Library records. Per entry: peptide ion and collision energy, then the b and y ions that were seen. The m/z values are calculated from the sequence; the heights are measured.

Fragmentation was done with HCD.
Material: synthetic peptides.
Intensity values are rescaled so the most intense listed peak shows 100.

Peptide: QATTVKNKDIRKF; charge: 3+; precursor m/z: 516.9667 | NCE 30
166.09 55 y1
200.10 18 b2
282.19 36 y4^2
460.77 27 y7^2
524.82 64 y8^2
563.37 55 y4
574.35 36 y9^2
624.87 45 y10^2
675.40 100 y11^2
678.39 55 y5
692.41 36 b12^2
710.92 36 y12^2
806.49 18 y6
920.53 9 y7

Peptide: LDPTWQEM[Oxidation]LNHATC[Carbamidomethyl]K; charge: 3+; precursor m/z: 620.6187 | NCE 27
147.11 2 y1
229.12 27 b2
307.14 5 y2
408.19 5 y3
479.23 5 y4
495.73 5 y8^2
560.25 7 y9^2
616.29 7 y5
624.28 17 y10^2
717.32 46 y11^2
730.33 5 y6
767.84 34 y12^2
816.37 100 y13^2
873.88 10 y14^2
1119.49 5 y9

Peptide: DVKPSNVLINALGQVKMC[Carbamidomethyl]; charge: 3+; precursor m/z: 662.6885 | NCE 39
179.05 86 y1
215.10 8 b2
310.09 48 y2
321.17 4 b6^2
343.20 6 b3
370.70 17 b7^2
427.24 20 b8^2
438.18 100 y3
440.25 2 b4
483.78 5 b9^2
527.28 12 b5
537.25 37 y4
540.81 2 b10^2
567.29 2 y10^2
576.32 11 b11^2
641.33 63 b6
665.31 5 y5
722.33 52 y6
740.39 98 b7
835.42 18 y7
853.48 57 b8
906.45 7 y8
966.56 9 b9
1020.50 8 y9
1080.60 5 b10
1133.58 3 y10
1151.64 6 b11

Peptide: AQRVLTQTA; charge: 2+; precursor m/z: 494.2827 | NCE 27
191.10 64 y2
200.10 5 b2
284.68 2 b5^2
319.16 6 y3
335.21 5 b6^2
356.20 9 b3
399.24 17 b7^2
420.21 6 y4
449.76 30 b8^2
455.27 12 b4
568.36 63 b5
632.36 1 y6
669.40 46 b6
788.46 9 y7
797.46 100 b7
898.51 4 b8

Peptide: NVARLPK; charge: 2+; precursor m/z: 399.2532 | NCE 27
147.11 2 y1
214.12 15 b2
244.17 10 y2
277.67 3 b5^2
292.70 2 y5^2
326.20 1 b6^2
342.23 14 y6^2
357.25 1 y3
441.26 6 b4
513.35 6 y4
554.34 15 b5
584.39 100 y5
683.46 8 y6

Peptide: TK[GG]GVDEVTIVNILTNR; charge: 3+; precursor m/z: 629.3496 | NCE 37
175.12 15 y1
289.16 8 y2
344.19 11 b2
372.68 3 b6^2
390.21 35 y3
401.21 3 b3
422.21 1 b7^2
472.74 11 b8^2
500.28 9 b4
503.29 69 y4
615.31 10 b5
616.38 33 y5
730.42 100 y6
744.35 48 b6
829.49 72 y7
843.42 23 b7
942.57 19 y8
944.47 25 b8
1043.62 15 y9
1057.55 8 b9
1156.62 2 b10

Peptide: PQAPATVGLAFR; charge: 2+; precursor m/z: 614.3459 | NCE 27
175.12 2 y1
226.12 66 b2
297.16 65 b3
322.19 1 y2
393.22 2 y3
465.25 2 b5
466.27 10 y9^2
501.79 8 y10^2
563.33 9 y5
565.82 3 y11^2
566.29 1 b6
662.40 5 y6
665.36 1 b7
763.45 5 y7
834.48 5 y8
931.54 100 y9
1002.57 63 y10
1130.63 5 y11

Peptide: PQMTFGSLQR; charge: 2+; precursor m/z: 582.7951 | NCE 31
175.12 8 y1
226.12 79 b2
303.18 3 y2
357.16 13 b3
416.26 4 y3
458.21 4 b4
503.29 5 y4
534.27 1 y9^2
560.32 30 y5
605.28 1 b5
707.38 32 y6
808.43 55 y7
862.41 1 b8
939.47 100 y8
1067.53 22 y9

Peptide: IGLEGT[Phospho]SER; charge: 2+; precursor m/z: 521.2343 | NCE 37
171.11 100 b2
175.12 66 y1
284.20 22 b3
304.16 16 y2
391.19 69 y3
413.24 6 b4
436.18 8 y7^2
629.23 23 y5
758.27 29 y6
871.36 17 y7
928.38 77 y8